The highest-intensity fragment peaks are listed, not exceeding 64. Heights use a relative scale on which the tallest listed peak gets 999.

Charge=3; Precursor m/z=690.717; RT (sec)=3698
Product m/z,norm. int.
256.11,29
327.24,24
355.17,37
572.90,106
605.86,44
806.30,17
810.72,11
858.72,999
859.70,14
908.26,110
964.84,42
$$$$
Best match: AAIVPELTDEFIKLANVAR, tentative
Fragment assignments: b3+ (256.11), b4+ (355.17), y15+++ (572.90), y16+++ (605.86), y15++ (858.72), y16++ (908.26), y17++ (964.84)

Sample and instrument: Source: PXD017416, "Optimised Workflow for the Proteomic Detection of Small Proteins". The sample was taken from Bacillus subtilis subsp. subtilis str. 168. Experimental condition: strain: 168 trp+; material: cells (intracellular proteins); extract: Arg-C digest; method: LTQ Orbitrap Elite, CID. Ions fragmented via CID. Expect fragment mass errors of up to 0.5 m/z.